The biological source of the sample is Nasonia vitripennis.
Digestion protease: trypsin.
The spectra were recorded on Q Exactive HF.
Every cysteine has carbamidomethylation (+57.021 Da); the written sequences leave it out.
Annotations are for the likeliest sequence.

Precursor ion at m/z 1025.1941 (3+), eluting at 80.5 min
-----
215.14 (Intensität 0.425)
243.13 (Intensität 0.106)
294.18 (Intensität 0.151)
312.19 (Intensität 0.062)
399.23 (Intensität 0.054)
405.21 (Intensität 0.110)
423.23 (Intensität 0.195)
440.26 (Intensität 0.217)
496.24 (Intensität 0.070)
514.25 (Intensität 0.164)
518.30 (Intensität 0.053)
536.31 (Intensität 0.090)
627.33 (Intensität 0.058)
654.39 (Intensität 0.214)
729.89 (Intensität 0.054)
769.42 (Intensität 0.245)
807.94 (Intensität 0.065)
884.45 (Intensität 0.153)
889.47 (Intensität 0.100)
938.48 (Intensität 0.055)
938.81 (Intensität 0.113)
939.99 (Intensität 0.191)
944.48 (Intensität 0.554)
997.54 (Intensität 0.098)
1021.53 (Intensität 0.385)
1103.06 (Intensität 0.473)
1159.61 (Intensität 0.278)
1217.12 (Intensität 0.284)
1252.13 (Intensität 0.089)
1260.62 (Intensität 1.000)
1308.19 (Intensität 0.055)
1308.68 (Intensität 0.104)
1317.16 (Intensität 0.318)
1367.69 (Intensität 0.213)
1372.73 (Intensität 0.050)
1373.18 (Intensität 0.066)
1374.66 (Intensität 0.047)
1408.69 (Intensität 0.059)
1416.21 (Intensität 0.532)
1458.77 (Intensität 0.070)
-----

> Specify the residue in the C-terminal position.
Residue: arginine (R).

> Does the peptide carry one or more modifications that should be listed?
Modifications to report: none.

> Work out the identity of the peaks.
440.26 = y4, 654.39 = y6, 769.42 = y7, 884.45 = y8, 997.54 = y9, 1458.77 = y13, 729.89 = y13^2+, 807.94 = y14^2+, 889.47 = y15^2+, 939.99 = y16^2+, 1021.53 = y17^2+, 1103.06 = y18^2+, 1159.61 = y19^2+, 1217.12 = y20^2+, 1260.62 = y21^2+, 1317.16 = y22^2+, 1367.69 = y23^2+, 1416.21 = y24^2+, 944.48 = y24^3+, 243.13 = b2, 423.23 = b4-18, 536.31 = b5-18, 1252.13 = b21-18^2+, 215.14 = a2, 312.19 = a3, 399.23 = internal PTIS, 514.25 = internal PTISD, 627.33 = internal PTISDL

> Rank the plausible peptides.
ELPTISDLYYTYRPINHLDDTIPPAR, almost certain, 99%